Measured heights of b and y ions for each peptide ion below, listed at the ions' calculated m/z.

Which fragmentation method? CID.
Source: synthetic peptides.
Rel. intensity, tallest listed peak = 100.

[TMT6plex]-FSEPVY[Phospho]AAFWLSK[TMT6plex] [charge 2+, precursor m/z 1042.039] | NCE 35
376.276 40 (y1)
377.239 26 (b1)
463.308 29 (y2)
464.271 22 (b2)
490.792 3 (y6(2+))
526.311 1 (y7(2+))
576.392 21 (y3)
593.313 87 (b3)
690.366 7 (b4)
697.360 5 (y9(2+))
745.886 6 (y10(2+))
762.471 41 (y4)
789.434 24 (b5)
853.923 15 (y12(2+))
909.540 31 (y5)
980.577 42 (y6)
1032.464 77 (b6)
1051.614 15 (y7)
1103.501 15 (b7)
1174.538 19 (b8)
1294.643 14 (y8)
1321.607 24 (b9)
1393.712 9 (y9)
1490.765 100 (y10)
1507.686 12 (b10)
1619.807 3 (y11)
1620.770 13 (b11)
1706.839 19 (y12)
1707.802 14 (b12)

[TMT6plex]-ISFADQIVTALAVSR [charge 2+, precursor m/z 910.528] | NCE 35
343.254 20 (b1)
361.219 2 (y3)
430.286 17 (b2)
432.257 6 (y4)
545.341 5 (y5)
577.355 17 (b3)
616.378 8 (y6)
648.392 17 (b4)
717.425 18 (y7)
763.419 100 (b5)
816.494 24 (y8)
891.477 30 (b6)

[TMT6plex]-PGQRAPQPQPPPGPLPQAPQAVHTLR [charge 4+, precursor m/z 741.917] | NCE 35
389.251 2 (y3)
461.267 9 (y8(2+))
482.780 2 (b7(2+))
496.785 4 (y9(2+))
526.310 4 (y4)
592.669 3 (y17(3+))
595.336 14 (b9(2+))
609.341 25 (y11(2+))
625.378 3 (y5)
643.862 1 (b10(2+))
668.404 3 (b4)
692.388 1 (b11(2+))
696.415 4 (y6)
710.392 7 (y20(3+))
714.410 9 (y13(2+))
769.425 27 (b13(2+))
817.952 1 (b14(2+))
824.474 2 (y7)
859.473 4 (b23(3+))
861.142 2 (y24(3+))
874.494 100 (b15(2+))
888.499 3 (y17(2+))
893.156 2 (b24(3+))
921.526 26 (y8)
923.020 12 (b16(2+))
987.050 5 (b17(2+))
992.564 5 (y9)
1022.568 22 (b18(2+))
1120.622 2 (y10)
1189.664 2 (b9)
1217.675 8 (y11)
1220.177 1 (b22(2+))

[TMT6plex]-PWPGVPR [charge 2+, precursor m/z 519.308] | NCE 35
175.119 11 (y1)
272.172 17 (y2)
327.223 2 (b1)
371.240 2 (y3)
428.262 6 (y4)
513.302 32 (b2)
525.314 40 (y5)
610.355 3 (b3)
667.377 23 (b4)
711.394 15 (y6)
766.445 100 (b5)
863.498 11 (b6)

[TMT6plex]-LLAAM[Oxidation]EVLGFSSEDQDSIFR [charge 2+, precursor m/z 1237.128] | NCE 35
343.254 1 (b1)
435.271 2 (y3)
456.338 19 (b2)
522.303 53 (y4)
527.375 27 (b3)
598.413 27 (b4)
637.330 6 (y5)
745.448 8 (b5)
765.389 61 (y6)
864.907 1 (y15(2+))
874.491 24 (b6)
880.416 21 (y7)
938.425 1 (y16(2+))
973.559 39 (b7)
1009.458 10 (y8)
1066.004 2 (y19(2+))
1086.643 47 (b8)
1096.491 20 (y9)
1143.665 17 (b9)
1183.523 52 (y10)
1290.733 19 (b10)
1330.591 26 (y11)
1377.765 8 (b11)
1387.612 100 (y12)
1464.797 3 (b12)
1500.697 49 (y13)
1593.840 6 (b13)
1599.765 24 (y14)
1708.866 20 (b14)
1728.807 14 (y15)
1836.925 2 (b15)
1875.843 7 (y16)
1946.880 8 (y17)
1951.952 16 (b16)

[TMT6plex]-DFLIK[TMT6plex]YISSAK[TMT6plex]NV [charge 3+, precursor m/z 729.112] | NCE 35
345.197 20 (b1)
374.232 1 (y5(2+))
492.266 9 (b2)
538.349 52 (b5(2+))
555.821 3 (y8(2+))
589.387 11 (y3)
605.350 42 (b3)
619.881 94 (b6(2+))
660.424 13 (y4)
676.423 100 (b7(2+))
718.434 15 (b4)
734.450 5 (y9(2+))
747.456 19 (y5)
763.455 12 (b9(2+))
790.992 20 (y10(2+))
798.974 10 (b10(2+))
834.488 78 (y6)
847.534 19 (y11(2+))
921.069 30 (y12(2+))
947.572 25 (y7)
977.603 3 (b11(2+))
1075.692 3 (b5)
1110.636 21 (y8)
1238.755 4 (b6)
1351.839 3 (b7)
1438.871 1 (b8)

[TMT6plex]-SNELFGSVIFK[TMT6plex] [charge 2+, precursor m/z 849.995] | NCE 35
317.202 9 (b1)
376.276 50 (y1)
411.768 1 (y5(2+))
431.245 18 (b2)
523.344 100 (y2)
560.288 100 (b3)
636.428 81 (y3)
673.372 83 (b4)
735.497 29 (y4)
820.440 68 (b5)
822.529 30 (y5)
877.462 25 (b6)
879.550 93 (y6)
964.494 36 (b7)
1026.619 87 (y7)
1063.562 64 (b8)
1139.703 58 (y8)
1176.646 68 (b9)
1268.745 13 (y9)
1323.715 34 (b10)
1382.788 13 (y10)

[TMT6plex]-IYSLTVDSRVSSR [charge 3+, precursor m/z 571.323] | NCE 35
175.119 2 (y1)
343.254 4 (b1)
346.196 100 (y6(2+))
349.183 5 (y3)
448.251 13 (y4)
506.318 3 (b2)
593.350 6 (b3)
604.353 2 (y5)
632.859 5 (b9(2+))
682.393 1 (b10(2+))
685.357 14 (y12(2+))
691.385 2 (y6)
706.434 7 (b4)
725.909 3 (b11(2+))
769.425 9 (b12(2+))
807.481 7 (b5)
906.550 2 (b6)
1021.577 42 (b7)

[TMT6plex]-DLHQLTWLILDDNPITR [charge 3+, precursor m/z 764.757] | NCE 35
243.655 1 (y4(2+))
276.167 2 (y2)
300.677 2 (y5(2+))
345.197 2 (b1)
362.203 7 (b4(2+))
418.745 4 (b5(2+))
458.281 3 (b2)
469.269 20 (b6(2+))
472.246 3 (y8(2+))
486.303 9 (y4)
528.788 2 (y9(2+))
562.309 29 (b7(2+))
585.330 3 (y10(2+))
595.340 8 (b3)
600.346 12 (y5)
618.851 100 (b8(2+))
675.393 87 (b9(2+))
678.370 5 (y11(2+))
715.373 20 (y6)
723.399 10 (b4)
728.893 11 (y12(2+))
731.935 54 (b10(2+))
785.435 1 (y13(2+))
789.448 25 (b11(2+))
830.400 45 (y7)
836.483 6 (b5)
846.962 14 (b12(2+))
849.465 2 (y14(2+))
903.983 24 (b13(2+))
917.994 1 (y15(2+))
937.530 5 (b6)
943.484 45 (y8)
952.509 2 (b14(2+))
974.536 3 (y16(2+))
1009.051 13 (b15(2+))
1056.568 33 (y9)
1059.575 8 (b16(2+))
1123.610 2 (b7)
1169.652 9 (y10)
1236.694 2 (b8)
1355.732 4 (y11)
1456.779 2 (y12)

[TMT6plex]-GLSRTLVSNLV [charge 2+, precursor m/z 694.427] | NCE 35
231.170 2 (y2)
287.192 3 (b1)
372.732 4 (b5(2+))
400.276 2 (b2)
429.274 5 (b6(2+))
478.808 10 (b7(2+))
487.308 2 (b3)
522.324 5 (b8(2+))
531.314 6 (y5)
579.346 100 (b9(2+))
635.888 80 (b10(2+))
643.409 3 (b4)
857.541 3 (b6)
901.547 1 (y8)
956.609 9 (b7)
988.579 4 (y9)
1043.641 3 (b8)
1101.663 2 (y10)
1157.684 6 (b9)

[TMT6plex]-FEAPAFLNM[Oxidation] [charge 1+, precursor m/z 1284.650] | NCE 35
377.239 3 (b1)
506.281 28 (b2)
540.249 2 (y4)
577.318 54 (b3)
611.286 1 (y5)
674.371 6 (b4)
708.339 26 (y6)
745.408 34 (b5)
779.376 13 (y7)
892.477 68 (b6)
908.418 4 (y8)
1005.561 96 (b7)
1119.604 100 (b8)

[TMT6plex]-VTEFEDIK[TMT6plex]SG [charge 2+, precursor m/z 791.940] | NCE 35
329.239 15 (b1)
430.286 8 (b2)
520.329 17 (y3)
559.329 25 (b3)
633.413 88 (y4)
706.397 13 (b4)
710.908 56 (b8(2+))
748.440 20 (y5)
754.424 21 (b9(2+))
835.440 16 (b5)
877.483 13 (y6)
950.467 100 (b6)
1024.551 29 (y7)
1063.551 13 (b7)
1153.594 10 (y8)
1254.641 41 (y9)